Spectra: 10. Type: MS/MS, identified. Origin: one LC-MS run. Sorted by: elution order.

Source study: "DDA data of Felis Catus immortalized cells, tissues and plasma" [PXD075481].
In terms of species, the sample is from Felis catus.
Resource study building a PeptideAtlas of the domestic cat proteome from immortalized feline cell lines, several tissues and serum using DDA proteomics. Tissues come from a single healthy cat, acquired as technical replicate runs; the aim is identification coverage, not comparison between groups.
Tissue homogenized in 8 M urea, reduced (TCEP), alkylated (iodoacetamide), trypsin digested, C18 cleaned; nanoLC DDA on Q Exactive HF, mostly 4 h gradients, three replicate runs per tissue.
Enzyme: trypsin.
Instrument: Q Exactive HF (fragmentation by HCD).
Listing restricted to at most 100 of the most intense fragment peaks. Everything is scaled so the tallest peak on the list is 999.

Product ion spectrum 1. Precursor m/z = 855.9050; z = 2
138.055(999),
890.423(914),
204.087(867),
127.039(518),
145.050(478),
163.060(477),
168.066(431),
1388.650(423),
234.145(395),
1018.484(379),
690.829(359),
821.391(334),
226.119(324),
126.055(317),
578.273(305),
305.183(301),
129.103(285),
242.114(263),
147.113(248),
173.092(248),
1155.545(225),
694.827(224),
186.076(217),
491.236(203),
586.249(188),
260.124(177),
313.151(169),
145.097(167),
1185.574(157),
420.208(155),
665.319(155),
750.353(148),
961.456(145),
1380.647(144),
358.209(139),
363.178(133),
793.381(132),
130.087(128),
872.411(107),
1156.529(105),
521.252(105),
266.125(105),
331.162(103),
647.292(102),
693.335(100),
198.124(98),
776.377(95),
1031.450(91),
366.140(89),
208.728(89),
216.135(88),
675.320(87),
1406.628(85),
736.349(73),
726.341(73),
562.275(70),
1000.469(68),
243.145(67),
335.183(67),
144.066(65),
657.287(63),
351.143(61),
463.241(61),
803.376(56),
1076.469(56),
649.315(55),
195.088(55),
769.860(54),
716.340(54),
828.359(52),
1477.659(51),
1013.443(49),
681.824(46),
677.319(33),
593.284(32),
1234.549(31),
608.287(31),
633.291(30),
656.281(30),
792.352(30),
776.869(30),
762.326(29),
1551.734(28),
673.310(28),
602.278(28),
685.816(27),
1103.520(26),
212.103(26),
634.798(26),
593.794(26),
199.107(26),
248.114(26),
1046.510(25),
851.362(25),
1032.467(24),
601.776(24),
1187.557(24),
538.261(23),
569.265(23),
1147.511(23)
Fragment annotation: y1 147.113, y2 234.145, y3 305.183, y4 420.208, y5 521.252, y6 608.287, y7 665.319, y8 736.349, y9 793.381, y10 890.423, y11 961.456, y12 1018.484, y13 1155.545, y13++ 578.273, y15 1380.647, y15++ 690.829, y16++ 726.341, y17++ 769.860, b2 173.092, b3 260.124, b4 331.162, b7 693.335, b8 750.353, b9 821.391, b12 1046.510, b13 1103.520, b16 1406.628, b17 1477.659, y1-H2O 129.103, y1-NH3 130.087, y2-H2O 216.135, y7-H2O 647.292, y10-H2O 872.411, y12-H2O 1000.469, y13-H2O++ 569.265, y14-H2O++ 633.291, y15-H2O++ 681.824, b3-H2O 242.114, b4-H2O 313.151, b6-H2O 538.261, b7-H2O 675.320, b9-H2O 803.376, b16-H2O++ 694.827, a2 145.097, internal-HG 195.088, internal-PQ-CO 198.124, internal-PQ 226.119, internal-QH 266.125, internal-PQH 363.178, internal-PQHGA 491.236
Call: TASAPQHGAPGAGSTDASK (very high, 99%)
Mods: none
Precursor mass error: -0.8 ppm
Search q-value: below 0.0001
Taxon: Felis catus
Order not fixed by the main ion series: T1-A2, P5-Q6

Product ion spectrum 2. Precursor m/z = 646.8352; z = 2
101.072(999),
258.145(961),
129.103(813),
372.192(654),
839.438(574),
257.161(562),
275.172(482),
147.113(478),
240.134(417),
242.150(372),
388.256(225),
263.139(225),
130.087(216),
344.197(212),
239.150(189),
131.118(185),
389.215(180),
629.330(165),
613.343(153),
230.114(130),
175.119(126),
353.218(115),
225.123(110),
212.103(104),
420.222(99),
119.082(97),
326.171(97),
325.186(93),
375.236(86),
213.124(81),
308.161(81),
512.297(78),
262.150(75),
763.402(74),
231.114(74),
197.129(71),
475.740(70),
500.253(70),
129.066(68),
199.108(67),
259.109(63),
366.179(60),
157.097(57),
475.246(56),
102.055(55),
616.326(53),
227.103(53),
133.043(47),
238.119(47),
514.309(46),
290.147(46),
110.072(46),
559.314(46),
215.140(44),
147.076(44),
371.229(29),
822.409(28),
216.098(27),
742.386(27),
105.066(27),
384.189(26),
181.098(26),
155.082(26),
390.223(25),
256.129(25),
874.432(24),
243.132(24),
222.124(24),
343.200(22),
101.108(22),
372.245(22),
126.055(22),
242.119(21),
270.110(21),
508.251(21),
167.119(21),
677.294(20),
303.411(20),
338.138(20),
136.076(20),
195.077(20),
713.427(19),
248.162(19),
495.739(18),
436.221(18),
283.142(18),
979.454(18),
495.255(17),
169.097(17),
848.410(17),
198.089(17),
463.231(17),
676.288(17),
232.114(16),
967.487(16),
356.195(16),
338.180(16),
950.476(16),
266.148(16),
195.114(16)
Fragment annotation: y1 175.119, y2 262.150, y3 375.236, y4 512.297, y5 613.343, y6 742.386, y7 839.438, y7++ 420.222, b2 225.123, b3 326.171, y7-NH3 822.409, y8-NH3 950.476, y8-H2O++ 475.246, y8-NH3++ 475.740, b3-H2O 308.161, b4-H2O 436.221, a2 197.129, immonium Q 101.072, immonium E 102.055, immonium H 110.072
Call: [Gln->pyro-Glu]-QLTQPETHLSR (very high, 99%)
Mods: cyclisation to pyroglutamate on the N-terminus
Precursor mass error: +2.9 ppm
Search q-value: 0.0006
Order not fixed by the main ion series: Q1-L2

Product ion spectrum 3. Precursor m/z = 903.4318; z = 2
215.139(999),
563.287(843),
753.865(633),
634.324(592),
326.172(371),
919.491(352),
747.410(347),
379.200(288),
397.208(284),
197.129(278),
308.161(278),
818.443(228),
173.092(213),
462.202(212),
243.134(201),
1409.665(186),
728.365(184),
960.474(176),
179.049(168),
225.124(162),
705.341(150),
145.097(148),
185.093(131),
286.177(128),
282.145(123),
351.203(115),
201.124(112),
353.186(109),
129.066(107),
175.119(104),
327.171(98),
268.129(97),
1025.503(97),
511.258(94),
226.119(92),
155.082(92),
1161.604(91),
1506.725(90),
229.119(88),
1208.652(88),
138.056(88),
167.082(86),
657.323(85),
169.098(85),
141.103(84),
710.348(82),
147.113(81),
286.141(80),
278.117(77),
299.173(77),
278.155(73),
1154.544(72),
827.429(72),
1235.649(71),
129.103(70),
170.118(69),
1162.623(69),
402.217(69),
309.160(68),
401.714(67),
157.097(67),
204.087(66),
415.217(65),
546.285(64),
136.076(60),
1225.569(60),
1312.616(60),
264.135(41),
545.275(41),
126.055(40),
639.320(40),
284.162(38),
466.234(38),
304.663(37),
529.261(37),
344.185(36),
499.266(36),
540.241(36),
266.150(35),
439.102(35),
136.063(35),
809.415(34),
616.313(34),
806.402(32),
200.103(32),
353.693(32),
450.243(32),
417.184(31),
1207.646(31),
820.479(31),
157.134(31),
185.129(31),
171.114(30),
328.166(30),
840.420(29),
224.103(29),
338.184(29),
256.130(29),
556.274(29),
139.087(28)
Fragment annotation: y1 175.119, y2 338.184, y7 840.420, y9 1025.503, y10 1154.544, y11 1225.569, y12 1312.616, y13 1409.665, y13++ 705.341, y14 1506.725, y14++ 753.865, b2 229.119, b4 397.208, b3-H2O 282.145, b4-H2O 379.200, b6-H2O 563.287, b7-H2O 634.324, a2 201.124, internal-PSA 256.130, internal-APP 266.150, immonium Y 136.076
Call: EVAPPSAENANSSTLYR (very high, 99%)
Mods: none
Precursor mass error: -5.6 ppm
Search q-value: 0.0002
Taxon: Felis catus
Order not fixed by the main ion series: E1-V2, N9-A10, N11-L15

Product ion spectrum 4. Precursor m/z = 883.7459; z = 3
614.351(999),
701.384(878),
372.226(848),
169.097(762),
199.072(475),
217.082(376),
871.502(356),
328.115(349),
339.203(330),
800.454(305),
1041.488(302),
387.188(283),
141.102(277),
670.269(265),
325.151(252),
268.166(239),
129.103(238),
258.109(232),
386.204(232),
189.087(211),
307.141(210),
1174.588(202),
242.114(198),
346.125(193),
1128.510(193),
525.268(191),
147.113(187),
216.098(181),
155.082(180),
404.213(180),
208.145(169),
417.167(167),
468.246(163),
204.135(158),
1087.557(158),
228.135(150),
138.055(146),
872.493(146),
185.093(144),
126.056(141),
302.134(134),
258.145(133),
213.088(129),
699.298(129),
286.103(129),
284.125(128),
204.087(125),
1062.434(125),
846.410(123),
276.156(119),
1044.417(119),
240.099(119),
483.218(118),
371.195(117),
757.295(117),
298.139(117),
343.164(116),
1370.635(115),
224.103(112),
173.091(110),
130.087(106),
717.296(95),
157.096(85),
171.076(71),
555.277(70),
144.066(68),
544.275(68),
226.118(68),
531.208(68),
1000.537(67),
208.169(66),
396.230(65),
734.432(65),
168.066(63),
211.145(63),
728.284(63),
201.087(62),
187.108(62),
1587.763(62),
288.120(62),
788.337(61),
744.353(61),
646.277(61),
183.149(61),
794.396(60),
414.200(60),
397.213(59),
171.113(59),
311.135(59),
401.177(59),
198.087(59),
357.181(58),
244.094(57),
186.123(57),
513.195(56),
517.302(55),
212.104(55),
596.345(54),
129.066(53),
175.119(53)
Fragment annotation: y1 147.113, y2 276.156, y3 404.213, y4 517.302, y5 614.351, y6 701.384, y7 800.454, y8 871.502, y9 1000.537, y10 1087.557, y10++ 544.275, y11 1174.588, y16 1587.763, y16++ 794.396, b2 217.082, b3 346.125, b4 417.167, b6 531.208, b11 1062.434, y1-H2O 129.103, y1-NH3 130.087, y2-H2O 258.145, y3-H2O 386.204, y3-NH3 387.188, y5-H2O 596.345, b2-H2O 199.072, b3-H2O 328.115, b6-H2O 513.195, b8-H2O 728.284, b11-H2O 1044.417, a2 189.087, internal-AG 129.066, internal-PG 155.082, internal-SP-CO 157.096, internal-VS-H2O 169.097, internal-AV 171.113, internal-TA 173.091, internal-PL-CO 183.149, internal-SP 185.093, internal-VS 187.108, internal-SQ-H2O 198.087, internal-EA 201.087, internal-PL 211.145, internal-SQ 216.098, internal-PGS-H2O 224.103, internal-QE-H2O 240.099, internal-PGS 242.114, internal-QE 258.109, internal-TEA-H2O 284.125, internal-SEA 288.120, internal-TEA 302.134, internal-PLQ 339.203, internal-TPGS 343.164, internal-LQE 371.195, internal-SQTP 414.200, internal-PLQE 468.246
Call: DTEAGGSQSQTPGSTASSEAVSPLQEK (very high, 99%)
Mods: none
Precursor mass error: +4.1 ppm
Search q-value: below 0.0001
Taxon: Felis catus
Order not fixed by the main ion series: D1-T2, S7-T11, P12-A16

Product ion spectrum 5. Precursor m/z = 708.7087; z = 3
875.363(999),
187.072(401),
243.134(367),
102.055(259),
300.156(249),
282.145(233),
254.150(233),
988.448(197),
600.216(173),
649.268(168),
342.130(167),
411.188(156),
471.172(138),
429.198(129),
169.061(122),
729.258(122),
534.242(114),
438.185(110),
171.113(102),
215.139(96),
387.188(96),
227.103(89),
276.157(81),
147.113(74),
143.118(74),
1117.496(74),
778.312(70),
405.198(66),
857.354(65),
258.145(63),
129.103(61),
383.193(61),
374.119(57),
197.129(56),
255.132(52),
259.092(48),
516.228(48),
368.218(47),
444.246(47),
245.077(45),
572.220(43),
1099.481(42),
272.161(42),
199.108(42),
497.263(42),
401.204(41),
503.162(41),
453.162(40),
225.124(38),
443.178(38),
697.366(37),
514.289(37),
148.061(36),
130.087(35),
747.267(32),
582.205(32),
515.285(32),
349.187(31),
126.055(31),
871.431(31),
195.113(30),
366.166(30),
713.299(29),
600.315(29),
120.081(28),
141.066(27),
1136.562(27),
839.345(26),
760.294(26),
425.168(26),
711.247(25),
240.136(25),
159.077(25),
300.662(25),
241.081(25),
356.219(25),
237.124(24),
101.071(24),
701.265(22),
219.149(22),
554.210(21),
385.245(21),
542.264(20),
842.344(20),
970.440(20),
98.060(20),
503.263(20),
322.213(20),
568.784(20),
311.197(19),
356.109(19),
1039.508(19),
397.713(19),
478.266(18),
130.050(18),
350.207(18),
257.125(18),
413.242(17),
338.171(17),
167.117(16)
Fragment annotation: y1 147.113, y2 276.157, y4 444.246, y5 515.285, y5++ 258.145, y11 1039.508, y12 1136.562, y12++ 568.784, b4 503.263, b5 600.315, b6 697.366, y1-H2O 129.103, y1-NH3 130.087, a2 219.149, immonium Q 101.071, immonium E 102.055, immonium F 120.081
Call: VFQQPPPPPPPAPSGDAPAEK (high, 90%)
Mods: none
Precursor mass error: +16.7 ppm
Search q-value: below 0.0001
Taxon: Felis catus
Order not fixed by the main ion series: V1-Q4, P11-D16, P18-A19
Likely interfering peptide: EGLELPEDEEEK (2+, m/z 708.82): b2 187.072, b3 300.156, y3 405.198, b4 429.198, y4 534.242, y5 649.268, y6 778.312, y7 875.363, y8 988.448, y9 1117.496

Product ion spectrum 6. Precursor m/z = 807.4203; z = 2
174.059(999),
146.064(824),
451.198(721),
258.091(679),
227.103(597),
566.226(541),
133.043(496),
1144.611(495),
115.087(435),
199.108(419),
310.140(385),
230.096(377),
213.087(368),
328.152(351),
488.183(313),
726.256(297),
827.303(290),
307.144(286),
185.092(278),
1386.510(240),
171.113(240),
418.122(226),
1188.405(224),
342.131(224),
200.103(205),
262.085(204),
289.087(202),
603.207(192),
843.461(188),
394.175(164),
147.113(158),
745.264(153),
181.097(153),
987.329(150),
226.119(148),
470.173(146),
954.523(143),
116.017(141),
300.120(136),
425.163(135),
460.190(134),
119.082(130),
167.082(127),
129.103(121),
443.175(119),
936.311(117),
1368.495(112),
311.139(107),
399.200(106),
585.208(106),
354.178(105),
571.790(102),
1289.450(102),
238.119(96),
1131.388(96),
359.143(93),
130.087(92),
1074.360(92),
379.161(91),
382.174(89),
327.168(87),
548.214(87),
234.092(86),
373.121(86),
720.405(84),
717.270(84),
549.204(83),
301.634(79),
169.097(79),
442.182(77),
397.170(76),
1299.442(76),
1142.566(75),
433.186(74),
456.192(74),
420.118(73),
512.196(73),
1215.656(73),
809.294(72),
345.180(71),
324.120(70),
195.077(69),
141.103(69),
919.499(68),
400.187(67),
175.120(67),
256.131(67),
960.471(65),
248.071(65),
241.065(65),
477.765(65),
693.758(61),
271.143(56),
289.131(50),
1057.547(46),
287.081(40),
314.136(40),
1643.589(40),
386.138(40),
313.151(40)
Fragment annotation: y1 175.120, y6 720.405, y9 919.499, y11 1144.611, y12 1215.656, b2 200.103, b4 399.200, b3-NH3 311.139, b4-NH3 382.174
Call: AQQAAPQGAAPTIFSR (high, 90%)
Mods: none
Precursor mass error: -3.8 ppm
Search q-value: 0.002
Taxon: Felis catus
Order not fixed by the main ion series: A1-Q2, Q3-A4, P6-Q7, G8-A10, P11-S15

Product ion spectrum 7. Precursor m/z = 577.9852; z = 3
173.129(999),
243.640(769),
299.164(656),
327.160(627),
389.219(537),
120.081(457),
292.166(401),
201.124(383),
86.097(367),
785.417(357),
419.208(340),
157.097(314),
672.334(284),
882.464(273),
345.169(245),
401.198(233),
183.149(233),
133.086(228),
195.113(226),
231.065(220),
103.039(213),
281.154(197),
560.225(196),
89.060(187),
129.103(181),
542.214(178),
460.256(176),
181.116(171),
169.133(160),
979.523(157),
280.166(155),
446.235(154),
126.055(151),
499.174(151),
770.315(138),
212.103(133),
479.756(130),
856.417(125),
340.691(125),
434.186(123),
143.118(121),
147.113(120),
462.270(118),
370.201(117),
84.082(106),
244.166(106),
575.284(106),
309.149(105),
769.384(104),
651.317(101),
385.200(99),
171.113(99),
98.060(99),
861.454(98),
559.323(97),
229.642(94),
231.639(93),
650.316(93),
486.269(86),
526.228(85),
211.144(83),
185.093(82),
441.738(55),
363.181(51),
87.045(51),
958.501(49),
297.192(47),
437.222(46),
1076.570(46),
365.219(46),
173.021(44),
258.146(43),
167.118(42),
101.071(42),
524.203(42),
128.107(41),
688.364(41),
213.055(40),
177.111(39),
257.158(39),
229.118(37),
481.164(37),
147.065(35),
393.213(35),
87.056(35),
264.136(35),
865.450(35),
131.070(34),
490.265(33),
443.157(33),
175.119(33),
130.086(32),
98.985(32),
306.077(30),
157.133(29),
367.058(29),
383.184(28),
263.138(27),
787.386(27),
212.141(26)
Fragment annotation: y1 175.119, y4 446.235, y5 575.284, y6 688.364, y7 785.417, y7++ 393.213, y8 882.464, y8++ 441.738, y9 979.523, y9++ 490.265, y10 1076.570, b2 171.113, b4 365.219, b5 462.270, b6 559.323, y8-NH3 865.450, a2 143.118, immonium L/I 86.097
Call: VAPPPPPPPPPLESSPR (high, 90%)
Mods: none
Precursor mass error: -1.0 ppm
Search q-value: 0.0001
Taxon: Felis catus
Order not fixed by the main ion series: V1-A2, S14-P16

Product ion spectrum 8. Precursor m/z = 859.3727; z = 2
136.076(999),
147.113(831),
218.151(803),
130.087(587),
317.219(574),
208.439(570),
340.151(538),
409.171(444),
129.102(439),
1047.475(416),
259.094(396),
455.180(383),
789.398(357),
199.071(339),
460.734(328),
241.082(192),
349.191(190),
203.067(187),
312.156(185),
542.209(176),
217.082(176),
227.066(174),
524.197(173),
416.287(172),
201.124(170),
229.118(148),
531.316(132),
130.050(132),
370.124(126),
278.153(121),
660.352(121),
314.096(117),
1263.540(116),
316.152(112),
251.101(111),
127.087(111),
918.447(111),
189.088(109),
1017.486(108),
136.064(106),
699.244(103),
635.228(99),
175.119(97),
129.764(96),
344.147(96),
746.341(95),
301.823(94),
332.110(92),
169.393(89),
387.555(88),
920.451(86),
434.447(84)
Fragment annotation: y1 147.113, y2 218.151, y3 317.219, y4 416.287, y5 531.316, y6 660.352, y7 789.398, y8 918.447, y9 1047.475, y13++ 746.341, b2 227.066, b3 340.151, b4 455.180, b5 542.209, y1-H2O 129.102, y1-NH3 130.087, y2-NH3 201.124, b5-H2O 524.197, a2 199.071, a3 312.156, internal-SE-CO 189.088, internal-DS 203.067, internal-SE 217.082, internal-DL 229.118, internal-EE-H2O 241.082, internal-EE 259.094, internal-LDS 316.152, internal-DSE 332.110, internal-DLD 344.147
Call: [Gln->pyro-Glu]-QDLDSEEEEEDVVAK (very high, 99%)
Mods: cyclisation to pyroglutamate on the N-terminus
Precursor mass error: +5.5 ppm
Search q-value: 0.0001
Taxon: Felis catus
Order not fixed by the main ion series: Q1-D2

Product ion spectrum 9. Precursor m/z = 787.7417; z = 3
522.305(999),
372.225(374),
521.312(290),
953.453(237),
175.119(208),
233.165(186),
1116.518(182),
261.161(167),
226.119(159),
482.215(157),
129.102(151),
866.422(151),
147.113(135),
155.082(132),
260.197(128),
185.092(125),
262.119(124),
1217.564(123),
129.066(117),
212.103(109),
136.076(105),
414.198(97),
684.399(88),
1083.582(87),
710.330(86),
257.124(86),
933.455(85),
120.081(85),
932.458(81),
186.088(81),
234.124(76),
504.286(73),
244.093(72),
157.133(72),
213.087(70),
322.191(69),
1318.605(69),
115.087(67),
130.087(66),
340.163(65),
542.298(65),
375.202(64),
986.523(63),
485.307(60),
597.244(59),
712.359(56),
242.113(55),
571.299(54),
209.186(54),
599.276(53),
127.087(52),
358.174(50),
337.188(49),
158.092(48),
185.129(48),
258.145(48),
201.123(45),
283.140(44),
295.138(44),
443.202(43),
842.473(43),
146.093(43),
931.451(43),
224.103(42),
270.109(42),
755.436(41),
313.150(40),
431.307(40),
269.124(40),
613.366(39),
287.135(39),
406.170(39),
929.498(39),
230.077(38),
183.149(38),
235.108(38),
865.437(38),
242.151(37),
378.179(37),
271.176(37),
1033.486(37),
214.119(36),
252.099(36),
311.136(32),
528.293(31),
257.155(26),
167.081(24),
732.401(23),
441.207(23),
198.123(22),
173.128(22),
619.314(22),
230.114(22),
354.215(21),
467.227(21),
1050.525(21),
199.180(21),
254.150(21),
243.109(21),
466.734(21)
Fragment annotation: y1 147.113, y3 372.225, y4 485.307, y5 613.366, y6 684.399, y7 755.436, y8 842.473, y9 929.498, y10 986.523, y11 1083.582, y11++ 542.298, b2 129.066, b3 186.088, b4 283.140, b5 340.163, b10 865.437, b12 1050.525, y1-H2O 129.102, y1-NH3 130.087, y2-NH3 258.145, y3-H2O 354.215, b8-H2O 619.314, b9-H2O 732.401, b12-NH3 1033.486, a3 158.092, internal-GPG 212.103, internal-GPS-H2O 224.103, internal-AGP 226.119, internal-SAA 230.114, internal-GPS 242.113, internal-DPG 270.109, internal-LDNA 414.198
Call: GAGPGPSLLDNAIDPGSSAAQLPQK (very high, 99%)
Mods: none
Precursor mass error: +2.6 ppm
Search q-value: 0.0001
Taxon: Felis catus
Order not fixed by the main ion series: G1-A2, P6-D10, N11-A12, I13-D14, P23-Q24
Likely interfering peptide: AGQTTYSGVIDC[Carbamidomethyl]FR (2+, m/z 787.87): y1 175.119, b3 257.124, b4 358.174, y3 482.215, y4 597.244, y5 710.330, y7 866.422, y8 953.453, y9 1116.518, y10 1217.564, y11 1318.605

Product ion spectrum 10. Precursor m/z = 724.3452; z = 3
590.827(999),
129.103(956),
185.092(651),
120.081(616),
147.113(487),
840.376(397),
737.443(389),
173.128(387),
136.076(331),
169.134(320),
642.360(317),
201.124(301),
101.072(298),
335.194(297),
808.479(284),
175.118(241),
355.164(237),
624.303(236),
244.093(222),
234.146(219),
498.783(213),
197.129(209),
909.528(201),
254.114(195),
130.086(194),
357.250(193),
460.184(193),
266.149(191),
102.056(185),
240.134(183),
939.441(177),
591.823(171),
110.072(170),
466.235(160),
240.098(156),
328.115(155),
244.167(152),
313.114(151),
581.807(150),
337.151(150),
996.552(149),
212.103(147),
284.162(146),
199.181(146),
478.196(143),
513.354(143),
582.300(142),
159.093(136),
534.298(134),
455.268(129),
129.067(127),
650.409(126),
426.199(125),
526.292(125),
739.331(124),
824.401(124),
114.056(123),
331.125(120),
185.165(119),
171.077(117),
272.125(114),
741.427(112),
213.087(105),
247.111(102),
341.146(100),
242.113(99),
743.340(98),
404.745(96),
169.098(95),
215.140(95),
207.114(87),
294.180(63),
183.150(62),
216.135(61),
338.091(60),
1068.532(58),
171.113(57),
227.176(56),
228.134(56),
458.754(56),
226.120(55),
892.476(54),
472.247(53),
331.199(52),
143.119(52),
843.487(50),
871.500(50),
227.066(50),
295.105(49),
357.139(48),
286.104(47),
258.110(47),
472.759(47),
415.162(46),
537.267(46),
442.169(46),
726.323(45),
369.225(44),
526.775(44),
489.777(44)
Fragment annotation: y1 147.113, y2 234.146, y3 335.194, y4 466.235, y5 537.267, y6 624.303, y7 739.331, y8 840.376, y9 939.441, b2 244.093, b3 331.125, b4 478.196, y1-H2O 129.103, y1-NH3 130.086, y2-H2O 216.135, y3-H2O++ 159.093, b2-NH3 227.066, b3-H2O 313.114, b4-H2O 460.184, b7-H2O 743.340, a1 101.072, internal-PVS-H2O 266.149, internal-PVS 284.162, internal-PVSLE 526.292, immonium E 102.056, immonium F 120.081
Call: QDSFPVSLEQTVTDSAMTSK (very high, 99%)
Mods: none
Precursor mass error: +1.7 ppm
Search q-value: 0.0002
Taxon: Felis catus
Order not fixed by the main ion series: Q1-D2, P5-T11